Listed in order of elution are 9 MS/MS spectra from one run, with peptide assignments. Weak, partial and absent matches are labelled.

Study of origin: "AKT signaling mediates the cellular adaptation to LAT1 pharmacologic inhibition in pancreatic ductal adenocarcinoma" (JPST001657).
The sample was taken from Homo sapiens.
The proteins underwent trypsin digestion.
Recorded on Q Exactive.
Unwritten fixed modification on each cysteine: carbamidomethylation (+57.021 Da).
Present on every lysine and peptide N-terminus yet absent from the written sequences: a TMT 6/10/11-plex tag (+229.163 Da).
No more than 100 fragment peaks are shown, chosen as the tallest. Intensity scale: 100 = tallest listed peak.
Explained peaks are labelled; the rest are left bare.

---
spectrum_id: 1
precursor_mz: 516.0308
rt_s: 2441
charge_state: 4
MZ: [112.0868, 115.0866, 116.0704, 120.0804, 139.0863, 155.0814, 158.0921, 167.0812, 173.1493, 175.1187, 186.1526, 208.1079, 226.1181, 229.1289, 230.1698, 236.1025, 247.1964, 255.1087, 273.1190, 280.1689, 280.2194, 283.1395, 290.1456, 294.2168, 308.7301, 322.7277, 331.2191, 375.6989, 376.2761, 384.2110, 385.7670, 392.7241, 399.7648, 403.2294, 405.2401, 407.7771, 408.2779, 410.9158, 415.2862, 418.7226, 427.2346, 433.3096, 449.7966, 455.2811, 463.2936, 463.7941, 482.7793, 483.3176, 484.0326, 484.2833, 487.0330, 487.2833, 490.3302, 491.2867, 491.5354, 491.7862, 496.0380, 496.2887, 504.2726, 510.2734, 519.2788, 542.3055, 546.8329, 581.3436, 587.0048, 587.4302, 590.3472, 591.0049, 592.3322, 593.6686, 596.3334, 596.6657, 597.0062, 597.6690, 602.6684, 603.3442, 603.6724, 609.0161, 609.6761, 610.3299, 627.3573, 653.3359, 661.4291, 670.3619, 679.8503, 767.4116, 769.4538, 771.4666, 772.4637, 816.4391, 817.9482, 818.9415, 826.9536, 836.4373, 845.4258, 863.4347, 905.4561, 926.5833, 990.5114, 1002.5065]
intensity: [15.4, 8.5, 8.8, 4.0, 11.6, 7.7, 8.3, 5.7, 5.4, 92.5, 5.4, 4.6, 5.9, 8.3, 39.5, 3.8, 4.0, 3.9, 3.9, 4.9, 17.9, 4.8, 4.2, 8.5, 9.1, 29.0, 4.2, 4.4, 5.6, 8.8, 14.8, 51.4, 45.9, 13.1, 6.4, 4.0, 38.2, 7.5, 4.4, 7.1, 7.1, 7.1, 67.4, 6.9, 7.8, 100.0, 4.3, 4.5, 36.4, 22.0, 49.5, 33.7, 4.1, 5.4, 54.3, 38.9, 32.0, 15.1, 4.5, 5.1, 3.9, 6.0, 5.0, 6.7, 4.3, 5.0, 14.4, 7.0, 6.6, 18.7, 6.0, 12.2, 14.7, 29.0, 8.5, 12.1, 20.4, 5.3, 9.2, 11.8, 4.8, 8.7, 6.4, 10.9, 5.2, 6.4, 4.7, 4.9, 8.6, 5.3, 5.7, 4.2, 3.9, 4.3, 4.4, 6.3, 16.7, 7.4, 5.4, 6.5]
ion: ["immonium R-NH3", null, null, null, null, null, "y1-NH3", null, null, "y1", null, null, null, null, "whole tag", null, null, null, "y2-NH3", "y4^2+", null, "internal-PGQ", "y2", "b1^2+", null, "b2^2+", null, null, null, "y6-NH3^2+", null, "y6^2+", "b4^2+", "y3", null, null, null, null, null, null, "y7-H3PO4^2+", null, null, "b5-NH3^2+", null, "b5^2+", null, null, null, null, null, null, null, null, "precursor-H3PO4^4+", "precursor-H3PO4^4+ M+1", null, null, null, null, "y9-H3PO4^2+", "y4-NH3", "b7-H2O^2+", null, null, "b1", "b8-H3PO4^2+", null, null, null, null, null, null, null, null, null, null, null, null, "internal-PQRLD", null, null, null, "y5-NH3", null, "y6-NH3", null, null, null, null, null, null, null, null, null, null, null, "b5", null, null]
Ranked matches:
1. KGPGQPSS(+79.97)PQRLDR (90%)
2. KGPGQPS(+79.97)SPQRLDR (5%)
The doubt is over which residue is modified.
Mass error: +0.3 ppm; Order not shown by the fragments: P3-G4, P6-S8, P9-Q10

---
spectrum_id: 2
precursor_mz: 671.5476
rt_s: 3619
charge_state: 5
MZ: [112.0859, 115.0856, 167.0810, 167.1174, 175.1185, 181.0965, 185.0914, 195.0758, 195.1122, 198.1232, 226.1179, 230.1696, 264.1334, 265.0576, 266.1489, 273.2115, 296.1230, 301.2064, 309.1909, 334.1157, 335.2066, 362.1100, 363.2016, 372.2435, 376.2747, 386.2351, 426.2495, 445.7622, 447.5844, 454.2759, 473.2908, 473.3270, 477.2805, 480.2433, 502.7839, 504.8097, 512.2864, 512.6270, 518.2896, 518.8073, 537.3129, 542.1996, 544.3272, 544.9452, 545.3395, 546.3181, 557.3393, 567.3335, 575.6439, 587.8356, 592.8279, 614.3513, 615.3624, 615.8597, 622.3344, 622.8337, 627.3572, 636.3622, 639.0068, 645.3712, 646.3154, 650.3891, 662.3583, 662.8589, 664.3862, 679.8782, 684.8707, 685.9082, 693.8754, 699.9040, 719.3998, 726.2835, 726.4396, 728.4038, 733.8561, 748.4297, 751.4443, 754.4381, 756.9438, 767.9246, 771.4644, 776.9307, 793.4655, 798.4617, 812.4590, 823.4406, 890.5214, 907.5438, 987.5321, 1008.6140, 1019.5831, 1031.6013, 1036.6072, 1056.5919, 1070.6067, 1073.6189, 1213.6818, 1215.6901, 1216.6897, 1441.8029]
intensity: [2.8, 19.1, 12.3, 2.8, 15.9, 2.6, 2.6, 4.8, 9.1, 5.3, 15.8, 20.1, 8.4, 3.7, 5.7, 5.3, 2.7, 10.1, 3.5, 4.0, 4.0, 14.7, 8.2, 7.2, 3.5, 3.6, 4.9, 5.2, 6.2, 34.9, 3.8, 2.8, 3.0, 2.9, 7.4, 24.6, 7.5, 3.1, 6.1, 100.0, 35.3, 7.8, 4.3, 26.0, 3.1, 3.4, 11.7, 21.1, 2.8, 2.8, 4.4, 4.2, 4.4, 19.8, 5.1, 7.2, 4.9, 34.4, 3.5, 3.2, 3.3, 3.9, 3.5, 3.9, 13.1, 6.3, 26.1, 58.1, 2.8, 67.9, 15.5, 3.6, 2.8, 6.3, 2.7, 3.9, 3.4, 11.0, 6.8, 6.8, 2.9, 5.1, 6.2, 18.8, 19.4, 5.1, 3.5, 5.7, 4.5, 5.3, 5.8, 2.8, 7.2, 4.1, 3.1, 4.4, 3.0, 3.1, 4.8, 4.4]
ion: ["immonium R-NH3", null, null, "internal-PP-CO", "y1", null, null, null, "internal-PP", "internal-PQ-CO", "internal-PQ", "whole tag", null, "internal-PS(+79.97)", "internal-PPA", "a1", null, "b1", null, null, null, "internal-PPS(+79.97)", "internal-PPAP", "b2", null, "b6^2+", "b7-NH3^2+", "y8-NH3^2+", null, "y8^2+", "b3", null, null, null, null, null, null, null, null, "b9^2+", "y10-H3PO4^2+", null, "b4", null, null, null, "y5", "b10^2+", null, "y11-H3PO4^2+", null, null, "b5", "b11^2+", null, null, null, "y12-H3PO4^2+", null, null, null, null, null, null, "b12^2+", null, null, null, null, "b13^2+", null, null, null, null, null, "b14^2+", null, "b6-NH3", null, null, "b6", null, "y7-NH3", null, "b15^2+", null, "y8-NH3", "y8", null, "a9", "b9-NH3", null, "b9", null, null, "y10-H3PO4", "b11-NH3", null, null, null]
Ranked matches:
1. AATAARPPAPPPAPQPPS(+79.97)PTPS(+79.97)PPRPTLAR (95%)
Mass error: -1.0 ppm; Order not shown by the fragments: P7-A9, P16-S22, P23-R25, P26-A29

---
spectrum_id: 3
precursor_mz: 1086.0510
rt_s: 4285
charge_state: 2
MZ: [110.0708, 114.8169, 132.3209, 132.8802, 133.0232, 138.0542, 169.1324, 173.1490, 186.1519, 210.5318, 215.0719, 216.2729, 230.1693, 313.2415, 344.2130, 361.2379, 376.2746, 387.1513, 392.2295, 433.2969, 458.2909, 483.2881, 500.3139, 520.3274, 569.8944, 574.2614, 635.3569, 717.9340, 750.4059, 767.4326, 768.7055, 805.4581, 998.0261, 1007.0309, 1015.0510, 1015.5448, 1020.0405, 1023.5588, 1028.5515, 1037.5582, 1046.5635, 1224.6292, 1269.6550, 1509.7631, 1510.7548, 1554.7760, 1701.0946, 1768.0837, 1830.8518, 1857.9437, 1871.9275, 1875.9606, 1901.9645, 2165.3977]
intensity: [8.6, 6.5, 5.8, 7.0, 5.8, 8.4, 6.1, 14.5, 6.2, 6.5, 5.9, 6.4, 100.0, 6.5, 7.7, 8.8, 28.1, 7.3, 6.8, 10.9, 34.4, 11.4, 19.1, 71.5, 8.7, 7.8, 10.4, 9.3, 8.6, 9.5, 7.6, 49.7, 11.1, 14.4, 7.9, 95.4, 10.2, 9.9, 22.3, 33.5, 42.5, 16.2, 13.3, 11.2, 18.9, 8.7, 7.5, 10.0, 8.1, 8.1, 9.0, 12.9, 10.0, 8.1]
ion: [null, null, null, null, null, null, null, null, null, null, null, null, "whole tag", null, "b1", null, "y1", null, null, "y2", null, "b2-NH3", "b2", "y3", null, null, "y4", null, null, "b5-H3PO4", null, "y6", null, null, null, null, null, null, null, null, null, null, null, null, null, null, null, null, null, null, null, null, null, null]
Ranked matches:
1. NRPTS(+79.97)ISWDGLDSGK (45%)
2. NRPT(+79.97)SISWDGLDSGK (30%)
3. NRPTSIS(+79.97)WDGLDSGK (20%)
The doubt is over which residue is modified.

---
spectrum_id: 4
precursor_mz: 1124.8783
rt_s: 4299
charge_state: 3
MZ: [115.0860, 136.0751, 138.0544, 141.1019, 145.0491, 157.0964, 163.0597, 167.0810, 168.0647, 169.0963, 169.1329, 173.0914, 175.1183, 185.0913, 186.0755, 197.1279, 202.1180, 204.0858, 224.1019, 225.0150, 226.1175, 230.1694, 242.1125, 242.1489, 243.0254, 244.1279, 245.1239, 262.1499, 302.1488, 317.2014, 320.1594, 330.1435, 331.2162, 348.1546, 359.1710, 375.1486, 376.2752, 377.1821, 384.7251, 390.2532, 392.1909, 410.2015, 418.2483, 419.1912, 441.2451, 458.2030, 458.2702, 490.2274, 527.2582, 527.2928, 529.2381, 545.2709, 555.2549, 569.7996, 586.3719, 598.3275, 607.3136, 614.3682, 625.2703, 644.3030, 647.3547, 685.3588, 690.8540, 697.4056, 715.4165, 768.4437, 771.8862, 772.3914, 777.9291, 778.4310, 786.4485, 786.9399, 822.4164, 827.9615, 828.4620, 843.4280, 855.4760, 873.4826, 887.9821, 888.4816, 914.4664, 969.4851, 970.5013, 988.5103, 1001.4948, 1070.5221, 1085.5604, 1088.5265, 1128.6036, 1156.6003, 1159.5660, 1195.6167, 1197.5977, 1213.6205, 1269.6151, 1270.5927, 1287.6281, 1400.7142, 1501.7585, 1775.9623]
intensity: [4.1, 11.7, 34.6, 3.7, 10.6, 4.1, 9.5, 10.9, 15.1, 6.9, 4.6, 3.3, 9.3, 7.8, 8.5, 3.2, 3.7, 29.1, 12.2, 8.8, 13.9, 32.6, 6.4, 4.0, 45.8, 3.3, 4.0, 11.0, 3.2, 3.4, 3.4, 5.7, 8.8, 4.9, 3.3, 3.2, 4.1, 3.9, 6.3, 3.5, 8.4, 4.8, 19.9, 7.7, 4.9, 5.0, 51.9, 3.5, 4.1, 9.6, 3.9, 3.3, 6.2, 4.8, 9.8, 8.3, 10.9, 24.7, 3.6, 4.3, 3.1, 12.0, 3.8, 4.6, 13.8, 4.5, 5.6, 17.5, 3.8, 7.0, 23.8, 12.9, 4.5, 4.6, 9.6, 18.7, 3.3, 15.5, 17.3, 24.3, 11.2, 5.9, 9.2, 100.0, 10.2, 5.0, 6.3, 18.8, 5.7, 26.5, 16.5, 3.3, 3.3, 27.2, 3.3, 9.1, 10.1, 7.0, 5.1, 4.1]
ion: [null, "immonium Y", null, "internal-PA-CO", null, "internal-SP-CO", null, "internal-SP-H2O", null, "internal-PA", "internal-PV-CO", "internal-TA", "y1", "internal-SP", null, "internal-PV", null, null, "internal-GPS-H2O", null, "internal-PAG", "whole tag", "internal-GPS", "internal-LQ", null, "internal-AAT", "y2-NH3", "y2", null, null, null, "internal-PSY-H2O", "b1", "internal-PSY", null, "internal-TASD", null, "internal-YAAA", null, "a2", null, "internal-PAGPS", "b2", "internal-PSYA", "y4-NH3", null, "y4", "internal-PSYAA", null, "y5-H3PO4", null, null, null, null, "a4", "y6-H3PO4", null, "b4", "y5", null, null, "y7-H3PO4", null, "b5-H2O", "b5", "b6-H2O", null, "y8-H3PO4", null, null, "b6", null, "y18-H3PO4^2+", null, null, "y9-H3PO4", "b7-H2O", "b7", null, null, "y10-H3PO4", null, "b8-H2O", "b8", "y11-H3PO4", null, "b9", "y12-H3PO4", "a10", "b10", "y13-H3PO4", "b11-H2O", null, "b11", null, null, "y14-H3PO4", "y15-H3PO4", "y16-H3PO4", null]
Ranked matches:
1. TSPVTASDPAGPSYAAATLQASSAASSAS(+79.97)PVSR (99%)
Mass error: +1.4 ppm; Order not shown by the fragments: P3-V4, P12-A28, P30-V31

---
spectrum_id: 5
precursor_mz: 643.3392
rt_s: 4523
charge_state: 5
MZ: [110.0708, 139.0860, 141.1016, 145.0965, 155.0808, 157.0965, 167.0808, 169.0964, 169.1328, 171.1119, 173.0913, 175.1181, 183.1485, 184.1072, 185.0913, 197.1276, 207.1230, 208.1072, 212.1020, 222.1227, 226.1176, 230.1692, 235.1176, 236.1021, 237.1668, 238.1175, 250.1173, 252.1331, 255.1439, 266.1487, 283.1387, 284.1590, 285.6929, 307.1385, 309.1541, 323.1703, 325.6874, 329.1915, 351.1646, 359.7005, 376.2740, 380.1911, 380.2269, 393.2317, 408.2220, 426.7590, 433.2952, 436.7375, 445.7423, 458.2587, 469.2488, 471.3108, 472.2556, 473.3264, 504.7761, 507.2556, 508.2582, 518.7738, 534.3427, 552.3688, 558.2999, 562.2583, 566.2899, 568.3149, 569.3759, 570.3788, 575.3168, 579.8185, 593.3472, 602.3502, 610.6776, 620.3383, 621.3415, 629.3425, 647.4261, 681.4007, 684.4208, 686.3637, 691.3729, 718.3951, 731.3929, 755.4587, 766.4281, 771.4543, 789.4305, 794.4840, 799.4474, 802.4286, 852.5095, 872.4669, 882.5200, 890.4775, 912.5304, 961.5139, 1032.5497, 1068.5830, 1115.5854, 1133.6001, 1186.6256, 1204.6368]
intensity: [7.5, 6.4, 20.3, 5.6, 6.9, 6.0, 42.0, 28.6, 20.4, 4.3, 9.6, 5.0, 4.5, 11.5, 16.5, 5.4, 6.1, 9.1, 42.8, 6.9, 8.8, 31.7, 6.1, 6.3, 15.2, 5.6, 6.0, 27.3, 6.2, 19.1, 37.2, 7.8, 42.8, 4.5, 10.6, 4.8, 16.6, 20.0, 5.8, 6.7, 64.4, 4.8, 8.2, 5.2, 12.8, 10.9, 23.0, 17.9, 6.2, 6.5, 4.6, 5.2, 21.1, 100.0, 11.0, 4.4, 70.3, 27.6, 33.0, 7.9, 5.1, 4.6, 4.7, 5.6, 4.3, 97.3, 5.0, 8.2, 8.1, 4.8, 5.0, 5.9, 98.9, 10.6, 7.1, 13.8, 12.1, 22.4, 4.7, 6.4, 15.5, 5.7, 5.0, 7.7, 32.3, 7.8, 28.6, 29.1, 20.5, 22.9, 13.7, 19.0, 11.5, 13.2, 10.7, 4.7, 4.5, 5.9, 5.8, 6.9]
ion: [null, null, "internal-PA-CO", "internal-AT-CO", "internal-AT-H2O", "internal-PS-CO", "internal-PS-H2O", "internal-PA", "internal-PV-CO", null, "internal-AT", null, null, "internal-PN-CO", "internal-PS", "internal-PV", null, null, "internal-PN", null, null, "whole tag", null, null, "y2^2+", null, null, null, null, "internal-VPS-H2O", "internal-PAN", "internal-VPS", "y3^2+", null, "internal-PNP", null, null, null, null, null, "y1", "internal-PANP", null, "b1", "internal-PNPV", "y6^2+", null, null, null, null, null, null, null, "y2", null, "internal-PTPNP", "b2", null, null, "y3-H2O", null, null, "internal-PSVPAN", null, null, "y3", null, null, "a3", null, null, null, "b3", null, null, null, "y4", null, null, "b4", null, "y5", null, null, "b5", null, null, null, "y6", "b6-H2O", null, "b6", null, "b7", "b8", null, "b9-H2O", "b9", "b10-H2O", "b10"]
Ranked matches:
1. YDIPATAATATS(+79.97)PTPNPVPSVPANPPK (55%)
2. YDIPATAATATSPT(+79.97)PNPVPSVPANPPK (30%)
3. YDIPATAATATSPTPNPVPS(+79.97)VPANPPK (5%)
4. YDIPATAATAT(+79.97)SPTPNPVPSVPANPPK (5%)
The doubt is over which residue is modified.

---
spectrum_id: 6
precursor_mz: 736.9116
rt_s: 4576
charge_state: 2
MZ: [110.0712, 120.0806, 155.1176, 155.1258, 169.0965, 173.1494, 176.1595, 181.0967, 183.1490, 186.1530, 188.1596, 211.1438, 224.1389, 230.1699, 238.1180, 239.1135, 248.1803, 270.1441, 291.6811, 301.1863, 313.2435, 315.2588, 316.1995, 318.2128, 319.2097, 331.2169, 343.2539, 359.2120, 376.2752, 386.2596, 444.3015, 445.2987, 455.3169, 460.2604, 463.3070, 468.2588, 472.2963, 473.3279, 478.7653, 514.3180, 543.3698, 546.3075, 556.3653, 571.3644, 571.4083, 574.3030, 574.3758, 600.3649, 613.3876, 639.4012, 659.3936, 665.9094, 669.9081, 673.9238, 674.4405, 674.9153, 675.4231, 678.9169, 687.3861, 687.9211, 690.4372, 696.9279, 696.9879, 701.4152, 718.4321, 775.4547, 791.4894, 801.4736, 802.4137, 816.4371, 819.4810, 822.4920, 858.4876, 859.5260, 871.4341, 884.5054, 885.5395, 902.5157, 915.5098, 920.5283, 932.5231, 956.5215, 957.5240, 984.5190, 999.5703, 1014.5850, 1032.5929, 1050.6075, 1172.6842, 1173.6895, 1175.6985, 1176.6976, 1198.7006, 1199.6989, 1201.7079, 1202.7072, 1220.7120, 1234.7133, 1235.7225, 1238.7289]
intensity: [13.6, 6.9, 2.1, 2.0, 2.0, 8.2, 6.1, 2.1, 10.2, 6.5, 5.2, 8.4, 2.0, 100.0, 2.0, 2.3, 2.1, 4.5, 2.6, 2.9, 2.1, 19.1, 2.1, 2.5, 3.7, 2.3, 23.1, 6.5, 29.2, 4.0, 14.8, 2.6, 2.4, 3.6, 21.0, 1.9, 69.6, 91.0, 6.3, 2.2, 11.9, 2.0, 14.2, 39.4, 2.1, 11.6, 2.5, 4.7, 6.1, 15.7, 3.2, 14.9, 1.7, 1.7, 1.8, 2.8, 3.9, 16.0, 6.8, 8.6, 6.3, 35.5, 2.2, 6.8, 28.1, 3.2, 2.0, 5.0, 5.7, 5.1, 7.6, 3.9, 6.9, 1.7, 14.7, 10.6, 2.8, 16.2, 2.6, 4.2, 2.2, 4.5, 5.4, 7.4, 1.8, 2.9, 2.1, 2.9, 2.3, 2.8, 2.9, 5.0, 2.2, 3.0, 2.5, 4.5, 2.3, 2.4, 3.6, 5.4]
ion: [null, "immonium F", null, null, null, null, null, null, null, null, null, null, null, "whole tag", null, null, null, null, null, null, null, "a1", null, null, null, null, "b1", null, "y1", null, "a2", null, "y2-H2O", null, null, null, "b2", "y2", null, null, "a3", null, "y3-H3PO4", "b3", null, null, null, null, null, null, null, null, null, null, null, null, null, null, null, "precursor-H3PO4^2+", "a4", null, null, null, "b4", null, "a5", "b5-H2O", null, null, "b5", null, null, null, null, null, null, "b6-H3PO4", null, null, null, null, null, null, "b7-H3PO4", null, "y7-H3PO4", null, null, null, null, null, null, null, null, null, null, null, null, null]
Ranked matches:
1. LEVFTT(+79.97)PK (98%)
Mass error: -0.5 ppm; Order not shown by the fragments: none

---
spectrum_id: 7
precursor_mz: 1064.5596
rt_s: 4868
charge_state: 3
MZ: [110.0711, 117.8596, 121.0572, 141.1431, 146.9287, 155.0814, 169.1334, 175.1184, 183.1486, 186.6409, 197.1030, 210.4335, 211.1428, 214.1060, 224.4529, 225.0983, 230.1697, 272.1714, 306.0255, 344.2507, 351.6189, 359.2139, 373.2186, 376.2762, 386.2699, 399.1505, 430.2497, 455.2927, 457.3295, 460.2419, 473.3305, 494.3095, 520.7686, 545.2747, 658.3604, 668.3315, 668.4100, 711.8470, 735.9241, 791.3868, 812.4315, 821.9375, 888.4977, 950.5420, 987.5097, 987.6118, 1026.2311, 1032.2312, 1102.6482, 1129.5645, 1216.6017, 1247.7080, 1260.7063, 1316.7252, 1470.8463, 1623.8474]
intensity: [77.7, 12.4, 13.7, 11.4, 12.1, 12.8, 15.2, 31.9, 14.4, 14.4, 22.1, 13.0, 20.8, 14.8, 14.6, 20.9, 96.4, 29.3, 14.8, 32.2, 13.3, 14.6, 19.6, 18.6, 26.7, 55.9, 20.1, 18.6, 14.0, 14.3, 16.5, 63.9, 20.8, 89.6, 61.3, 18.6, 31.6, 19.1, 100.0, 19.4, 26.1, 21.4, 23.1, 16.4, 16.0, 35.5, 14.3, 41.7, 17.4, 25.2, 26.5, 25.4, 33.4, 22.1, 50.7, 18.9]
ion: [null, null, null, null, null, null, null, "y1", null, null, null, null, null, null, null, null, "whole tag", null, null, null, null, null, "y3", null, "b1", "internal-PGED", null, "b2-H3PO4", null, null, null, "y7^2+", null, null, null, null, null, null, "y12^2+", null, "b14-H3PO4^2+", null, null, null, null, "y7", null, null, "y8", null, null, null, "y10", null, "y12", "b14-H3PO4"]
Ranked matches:
1. RS(+79.97)LELSSLAGPGEDPLSADSLGKPTR (60%)
2. RSLELS(+79.97)SLAGPGEDPLSADSLGKPTR (15%)
3. RSLELSS(+79.97)LAGPGEDPLSADSLGKPTR (10%)
The doubt is over which residue is modified.

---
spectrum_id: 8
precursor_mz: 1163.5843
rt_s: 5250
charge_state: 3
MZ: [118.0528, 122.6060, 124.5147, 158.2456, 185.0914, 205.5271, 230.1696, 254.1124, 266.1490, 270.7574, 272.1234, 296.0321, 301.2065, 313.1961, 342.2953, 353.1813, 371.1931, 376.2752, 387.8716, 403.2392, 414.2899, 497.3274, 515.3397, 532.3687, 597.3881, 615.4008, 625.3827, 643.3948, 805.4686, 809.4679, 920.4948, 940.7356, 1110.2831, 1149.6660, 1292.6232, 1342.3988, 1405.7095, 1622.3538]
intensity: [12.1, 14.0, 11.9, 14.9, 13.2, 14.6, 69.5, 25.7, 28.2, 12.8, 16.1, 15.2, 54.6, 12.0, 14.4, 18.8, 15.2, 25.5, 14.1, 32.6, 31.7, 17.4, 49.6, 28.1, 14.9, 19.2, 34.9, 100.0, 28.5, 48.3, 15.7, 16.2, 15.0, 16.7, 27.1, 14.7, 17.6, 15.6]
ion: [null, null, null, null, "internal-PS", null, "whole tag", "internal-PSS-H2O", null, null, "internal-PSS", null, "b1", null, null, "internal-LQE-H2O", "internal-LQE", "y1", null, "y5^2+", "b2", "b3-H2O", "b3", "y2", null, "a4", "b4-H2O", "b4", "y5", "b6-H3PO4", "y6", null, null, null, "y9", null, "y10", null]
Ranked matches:
1. ALTQPS(+79.97)PVSTPSSVQFFLQEDDSADRK (70%)
2. ALTQPSPVST(+79.97)PSSVQFFLQEDDSADRK (10%)
3. other (20%)
The doubt is over which residue is modified.

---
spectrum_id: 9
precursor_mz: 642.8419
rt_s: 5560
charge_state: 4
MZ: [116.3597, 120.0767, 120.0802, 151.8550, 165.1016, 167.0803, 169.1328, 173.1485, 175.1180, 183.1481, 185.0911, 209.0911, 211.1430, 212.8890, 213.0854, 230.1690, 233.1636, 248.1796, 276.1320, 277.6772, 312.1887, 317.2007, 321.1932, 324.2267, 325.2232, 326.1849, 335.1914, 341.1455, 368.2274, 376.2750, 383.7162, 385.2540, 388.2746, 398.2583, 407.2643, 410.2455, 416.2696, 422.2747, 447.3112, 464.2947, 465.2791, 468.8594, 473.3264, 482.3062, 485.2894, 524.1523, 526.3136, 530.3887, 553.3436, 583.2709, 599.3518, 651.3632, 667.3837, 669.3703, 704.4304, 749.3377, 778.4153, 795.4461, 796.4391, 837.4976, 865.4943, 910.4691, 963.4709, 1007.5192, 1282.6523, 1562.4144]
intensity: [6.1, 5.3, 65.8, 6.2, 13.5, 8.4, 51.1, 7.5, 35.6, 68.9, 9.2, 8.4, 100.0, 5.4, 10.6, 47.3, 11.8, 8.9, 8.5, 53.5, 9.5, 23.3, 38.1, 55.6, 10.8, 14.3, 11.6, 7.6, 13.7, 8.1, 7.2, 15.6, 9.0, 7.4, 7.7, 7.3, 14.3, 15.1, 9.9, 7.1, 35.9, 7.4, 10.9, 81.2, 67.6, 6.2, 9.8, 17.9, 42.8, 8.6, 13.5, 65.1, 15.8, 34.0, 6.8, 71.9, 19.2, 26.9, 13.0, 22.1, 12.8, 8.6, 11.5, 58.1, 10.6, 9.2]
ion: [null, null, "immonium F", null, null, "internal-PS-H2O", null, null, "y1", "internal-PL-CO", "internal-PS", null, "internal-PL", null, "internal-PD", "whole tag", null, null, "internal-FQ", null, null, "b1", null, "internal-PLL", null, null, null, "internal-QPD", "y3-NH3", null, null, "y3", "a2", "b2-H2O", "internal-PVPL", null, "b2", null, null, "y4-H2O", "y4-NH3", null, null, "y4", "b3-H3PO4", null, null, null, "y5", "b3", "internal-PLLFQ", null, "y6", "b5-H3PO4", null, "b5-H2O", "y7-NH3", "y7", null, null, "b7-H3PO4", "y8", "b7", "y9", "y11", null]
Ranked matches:
1. SVS(+79.97)PSPVPLLFQPDQNAPPIR (99%)
Mass error: +1.3 ppm; Order not shown by the fragments: P4-V7, P8-L10, F11-Q12, P19-I20